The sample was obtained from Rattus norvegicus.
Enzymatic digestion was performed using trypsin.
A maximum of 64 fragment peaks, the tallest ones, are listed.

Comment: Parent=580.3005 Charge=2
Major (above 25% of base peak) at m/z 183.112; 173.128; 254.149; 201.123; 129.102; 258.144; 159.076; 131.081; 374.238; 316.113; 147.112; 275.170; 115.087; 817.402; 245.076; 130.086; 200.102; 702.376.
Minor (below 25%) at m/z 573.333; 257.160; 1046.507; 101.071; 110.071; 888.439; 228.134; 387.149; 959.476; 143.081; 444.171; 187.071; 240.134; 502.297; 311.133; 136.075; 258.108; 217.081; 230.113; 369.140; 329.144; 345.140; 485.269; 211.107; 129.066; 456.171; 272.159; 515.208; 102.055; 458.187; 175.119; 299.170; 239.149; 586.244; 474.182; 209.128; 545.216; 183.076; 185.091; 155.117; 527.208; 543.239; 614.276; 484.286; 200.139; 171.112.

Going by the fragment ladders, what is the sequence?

From precursor m/z 580.3005 and charge 2+, the neutral mass comes to 1158.586 Da.

The y ions, taken from the C-terminus, build up from water plus a proton (19.018):
y1 147.112: +128.094 = K
y2 275.170: +128.058 = Q
y3 374.238: +99.068 = V
y4 502.297: +128.059 = Q
y5 573.333: +71.036 = A
y6 702.376: +129.043 = E
y7 817.402: +115.026 = D
y8 888.439: +71.037 = A
y9 959.476: +71.037 = A
y10 1046.507: +87.031 = S
Subtract the last y ion from the whole peptide (MH+): 113.09 = L/I

b-ion ladder, read starting at the N-terminus, from a single proton (1.007):
b2 201.123: +200.116 = perhaps L/I + S, or T + V (order unknown)
b3 272.159: +71.036 = A

The peptide in the match is ISAADEAQVQK, at 1158.588 Da by calculation. Telling L from I takes more than these masses.

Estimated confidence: 99%
Fragment assignments:
147.112 → y1+
275.170 → y2+
374.238 → y3+
502.297 → y4+
573.333 → y5+
702.376 → y6+
817.402 → y7+
888.439 → y8+
959.476 → y9+
1046.507 → y10+
201.123 → b2+
272.159 → b3+
129.102 → y1-H2O+
130.086 → y1-NH3+
257.160 → y2-H2O+
258.144 → y2-NH3+
484.286 → y4-H2O+
485.269 → y4-NH3+
183.112 → b2-H2O+
254.149 → b3-H2O+
173.128 → a2+
115.087 → int AA-CO
131.081 → int SA-CO
143.081 → int AA
159.076 → int SA
187.071 → int AD
200.102 → int AQ
200.139 → int QV-CO
217.081 → int DE-CO
228.134 → int QV
230.113 → int SAA
245.076 → int DE
258.108 → int AAD
299.170 → int AQV
311.133 → int EAQ-H2O
316.113 → int ADE
329.144 → int EAQ
345.140 → int SAAD
387.149 → int AADE
444.171 → int DEAQ
101.071 → imm Q
102.055 → imm E